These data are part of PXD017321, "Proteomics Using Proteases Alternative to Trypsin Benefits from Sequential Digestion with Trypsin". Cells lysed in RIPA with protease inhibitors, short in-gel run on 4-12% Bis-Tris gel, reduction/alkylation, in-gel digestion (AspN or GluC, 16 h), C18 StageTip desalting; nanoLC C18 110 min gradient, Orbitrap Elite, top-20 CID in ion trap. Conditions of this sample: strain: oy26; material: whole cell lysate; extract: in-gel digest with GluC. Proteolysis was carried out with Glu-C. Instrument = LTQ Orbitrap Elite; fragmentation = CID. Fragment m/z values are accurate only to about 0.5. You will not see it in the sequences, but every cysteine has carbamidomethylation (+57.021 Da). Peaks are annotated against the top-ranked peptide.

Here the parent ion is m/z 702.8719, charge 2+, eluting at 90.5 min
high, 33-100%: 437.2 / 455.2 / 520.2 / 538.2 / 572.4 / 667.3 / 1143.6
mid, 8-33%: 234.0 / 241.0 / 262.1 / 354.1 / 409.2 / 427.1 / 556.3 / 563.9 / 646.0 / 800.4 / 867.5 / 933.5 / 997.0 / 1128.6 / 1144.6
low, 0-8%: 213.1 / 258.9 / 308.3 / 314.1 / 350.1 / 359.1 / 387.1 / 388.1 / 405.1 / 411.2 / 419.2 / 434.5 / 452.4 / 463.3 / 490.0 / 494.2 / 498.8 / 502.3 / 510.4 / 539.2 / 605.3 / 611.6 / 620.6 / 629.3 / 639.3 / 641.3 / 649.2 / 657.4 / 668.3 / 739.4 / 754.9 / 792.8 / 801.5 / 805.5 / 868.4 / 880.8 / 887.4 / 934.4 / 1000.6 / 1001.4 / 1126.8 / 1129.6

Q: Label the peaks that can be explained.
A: 405.1 = y3+ +QEE; 605.3 = y5+ +SL; 933.5 = y8+ +KLS; 1143.6 = y10+ +PI; 572.4 = y10++; 646.0 = y11++ +F; 262.1 = b2+ +NF; 359.1 = b3+ +P; 800.4 = b7+; 887.4 = b8+ +S; 1000.6 = b9+ +L; 1128.6 = b10+ +Q; 387.1 = y3-H2O+; 455.2 = b4-NH3+; 234.0 = a2+; 801.5 = b7+ M+1; 934.4 = y8+ M+1; 1001.4 = b9+ M+1; 1129.6 = b10+ M+1; 1144.6 = y10+ M+1

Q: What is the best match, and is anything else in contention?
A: NFPIKLSSLQEE
Confidence: 0.99

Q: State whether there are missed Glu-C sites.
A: 1 missed: after E11.

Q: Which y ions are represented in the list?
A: y3, y5, y8, y10 and y11.

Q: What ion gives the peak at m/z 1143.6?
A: m/z 1143.6 is y10+: the last 10 residues (PIKLSSLQEE), charge 1+.